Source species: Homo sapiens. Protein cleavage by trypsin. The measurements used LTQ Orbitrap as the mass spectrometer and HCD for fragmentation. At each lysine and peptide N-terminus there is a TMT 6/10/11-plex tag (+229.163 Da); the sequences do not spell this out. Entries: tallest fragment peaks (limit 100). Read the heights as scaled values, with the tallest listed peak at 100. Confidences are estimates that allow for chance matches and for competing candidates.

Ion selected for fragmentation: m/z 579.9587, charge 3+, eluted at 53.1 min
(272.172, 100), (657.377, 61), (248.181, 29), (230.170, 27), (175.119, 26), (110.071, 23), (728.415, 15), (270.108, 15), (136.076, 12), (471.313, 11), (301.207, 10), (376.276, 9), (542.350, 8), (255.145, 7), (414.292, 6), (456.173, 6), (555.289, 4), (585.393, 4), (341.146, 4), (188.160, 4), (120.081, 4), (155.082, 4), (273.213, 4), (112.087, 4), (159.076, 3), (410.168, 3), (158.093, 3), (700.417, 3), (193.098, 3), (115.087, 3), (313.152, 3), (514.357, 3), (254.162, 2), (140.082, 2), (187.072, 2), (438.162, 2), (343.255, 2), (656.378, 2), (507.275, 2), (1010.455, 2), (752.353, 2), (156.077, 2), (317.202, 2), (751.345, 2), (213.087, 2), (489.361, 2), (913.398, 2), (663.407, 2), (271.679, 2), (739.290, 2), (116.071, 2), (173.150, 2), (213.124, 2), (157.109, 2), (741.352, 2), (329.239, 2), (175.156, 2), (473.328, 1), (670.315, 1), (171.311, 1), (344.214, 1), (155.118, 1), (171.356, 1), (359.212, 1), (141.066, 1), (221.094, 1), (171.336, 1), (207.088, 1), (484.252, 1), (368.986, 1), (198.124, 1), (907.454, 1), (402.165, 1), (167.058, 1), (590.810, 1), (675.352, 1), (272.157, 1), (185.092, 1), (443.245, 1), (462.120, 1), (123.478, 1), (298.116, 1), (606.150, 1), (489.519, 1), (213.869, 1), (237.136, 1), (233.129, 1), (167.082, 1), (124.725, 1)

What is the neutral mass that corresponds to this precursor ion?
By the relation M = (m/z − 1.00728) × 3, M is 1736.854 Da.

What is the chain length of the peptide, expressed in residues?
16 residues long.

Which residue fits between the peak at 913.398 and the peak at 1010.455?
Gap: 97.057 | Match: proline (P) | Residue mass: 97.053

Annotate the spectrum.
175.119 y1 +R, 272.172 y2 +P, 484.252 y4 +PD, 555.289 y5 +A, 670.315 y6 +D, 741.352 y7 +A, 913.398 y9 +GD, 1010.455 y10 +P, 301.207 b1 +A, 414.292 b2 +L, 471.313 b3 +G, 542.350 b4 +A, 657.377 b5 +D, 728.415 b6 +A, 157.109 y1-H2O, 158.093 y1-NH3, 254.162 y2-H2O, 255.145 y2-NH3, 273.213 a1, 514.357 a4, 700.417 a6, 155.082 PG internal, 159.076 AD-CO internal, 185.092 PD-CO internal, 187.072 AD internal, 213.087 PD internal, 270.108 PGD internal, 341.146 DAPG internal, 456.173 PGDAD internal, 112.087 Imm-R-NH3, 230.170 tag ion

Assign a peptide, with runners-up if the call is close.
#1 ALGADAPGDADAPDPR (confident, 99%)

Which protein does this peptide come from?
UMP-CMP kinase 2, mitochondrial (CMPK2, Q5EBM0), residues 46 to 61.

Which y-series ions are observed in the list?
y1, y2, y4, y5, y6, y7, y9 and y10.